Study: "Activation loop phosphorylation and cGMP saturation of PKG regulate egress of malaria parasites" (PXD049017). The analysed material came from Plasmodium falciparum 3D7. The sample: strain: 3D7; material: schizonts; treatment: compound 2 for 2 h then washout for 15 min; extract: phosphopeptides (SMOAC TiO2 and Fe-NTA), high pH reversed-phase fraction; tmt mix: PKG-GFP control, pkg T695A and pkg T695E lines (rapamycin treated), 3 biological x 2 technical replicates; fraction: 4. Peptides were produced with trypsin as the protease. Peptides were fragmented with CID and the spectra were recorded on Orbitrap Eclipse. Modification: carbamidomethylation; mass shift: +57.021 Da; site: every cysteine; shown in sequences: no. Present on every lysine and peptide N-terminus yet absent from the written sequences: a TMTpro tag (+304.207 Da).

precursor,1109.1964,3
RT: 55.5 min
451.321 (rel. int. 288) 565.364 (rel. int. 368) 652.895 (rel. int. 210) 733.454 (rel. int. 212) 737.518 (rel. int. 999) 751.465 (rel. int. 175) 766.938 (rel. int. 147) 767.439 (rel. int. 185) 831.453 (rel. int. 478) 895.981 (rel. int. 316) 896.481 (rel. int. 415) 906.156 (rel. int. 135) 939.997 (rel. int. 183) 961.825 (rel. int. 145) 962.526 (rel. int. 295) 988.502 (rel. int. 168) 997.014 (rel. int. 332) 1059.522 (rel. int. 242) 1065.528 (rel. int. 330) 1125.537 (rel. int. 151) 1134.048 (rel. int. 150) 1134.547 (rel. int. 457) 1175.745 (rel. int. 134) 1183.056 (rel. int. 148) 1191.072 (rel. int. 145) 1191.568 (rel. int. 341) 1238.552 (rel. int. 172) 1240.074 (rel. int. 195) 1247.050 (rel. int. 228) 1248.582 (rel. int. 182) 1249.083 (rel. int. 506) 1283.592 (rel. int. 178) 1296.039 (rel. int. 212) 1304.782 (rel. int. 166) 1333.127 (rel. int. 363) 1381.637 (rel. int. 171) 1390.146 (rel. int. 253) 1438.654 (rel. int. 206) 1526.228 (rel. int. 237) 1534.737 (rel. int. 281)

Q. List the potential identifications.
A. KPNNIENNEESNCDNNS[Phospho]VNK, fairly high, 90%; alternatively KPNNIENNEES[Phospho]NCDNNSVNK, very low, 10%
The site of the modification is ambiguous.

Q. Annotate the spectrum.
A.
451.321,y1
565.364,y2
652.895,b6^2
733.454,y4-98
737.518,b1
766.938,b8^2
767.439,b8^2+i
831.453,b9^2
895.981,b10^2
896.481,b10^2+i
1059.522,y6
1125.537,b14-17^2
1134.048,b14^2
1175.745,b5
1191.072,b15^2
1191.568,b15^2+i
1304.782,b6

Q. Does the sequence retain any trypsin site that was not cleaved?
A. No site was missed.

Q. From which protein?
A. Uncharacterized protein (PF3D7_1013200, Q8IJR3), residues 305 to 324.

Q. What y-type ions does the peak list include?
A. y1, y2 and y6.